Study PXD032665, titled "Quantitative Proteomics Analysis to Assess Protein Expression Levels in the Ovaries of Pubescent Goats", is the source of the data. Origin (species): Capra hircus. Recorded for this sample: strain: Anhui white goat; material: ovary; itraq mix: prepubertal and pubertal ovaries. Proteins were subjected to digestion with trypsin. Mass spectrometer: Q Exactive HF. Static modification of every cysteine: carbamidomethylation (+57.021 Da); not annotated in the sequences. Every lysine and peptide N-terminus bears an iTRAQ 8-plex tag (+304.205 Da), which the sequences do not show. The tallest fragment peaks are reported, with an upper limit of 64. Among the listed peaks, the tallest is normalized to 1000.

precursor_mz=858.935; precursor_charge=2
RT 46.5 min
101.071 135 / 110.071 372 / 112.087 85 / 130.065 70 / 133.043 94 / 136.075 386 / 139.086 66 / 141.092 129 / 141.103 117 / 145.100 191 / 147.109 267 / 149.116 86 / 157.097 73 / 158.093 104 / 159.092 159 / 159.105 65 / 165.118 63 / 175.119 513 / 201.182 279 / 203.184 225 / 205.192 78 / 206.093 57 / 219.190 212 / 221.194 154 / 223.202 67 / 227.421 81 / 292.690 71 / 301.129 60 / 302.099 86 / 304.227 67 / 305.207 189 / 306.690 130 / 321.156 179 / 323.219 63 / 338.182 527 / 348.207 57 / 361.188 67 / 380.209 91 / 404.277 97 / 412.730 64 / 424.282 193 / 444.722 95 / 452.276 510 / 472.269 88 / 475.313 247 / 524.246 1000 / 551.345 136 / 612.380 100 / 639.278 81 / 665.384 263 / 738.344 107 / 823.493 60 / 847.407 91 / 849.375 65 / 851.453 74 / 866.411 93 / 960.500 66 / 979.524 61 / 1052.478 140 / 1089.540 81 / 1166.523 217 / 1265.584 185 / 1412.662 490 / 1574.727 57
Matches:
1. FVNWQVDGEYR: 99%
Mods: only the fixed ones | Elemental formula: C72[13C]7H113N20[15N]O22 | Theoretical neutral mass: 1715.8574 Da | Intensity explained: 51% | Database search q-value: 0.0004 | Residues whose order the peaks leave open: G8-E9
Annotated peaks: 101.07: imm. Q, 112.09: imm. R-NH3, 136.08: imm. Y, 158.09: y1-NH3, 159.09: imm. W, 175.12: y1, 301.13: NW internal, 302.10: DGE internal, 321.16: y2-NH3, 338.18: y2, 424.28: a1, 452.28: b1, 524.25: y4, 551.35: b2, 639.28: y5, 665.38: b3, 738.34: y6, 849.38: y7-NH3, 866.41: y7, 979.52: b5, 1052.48: y8, 1166.52: y9, 1265.58: y10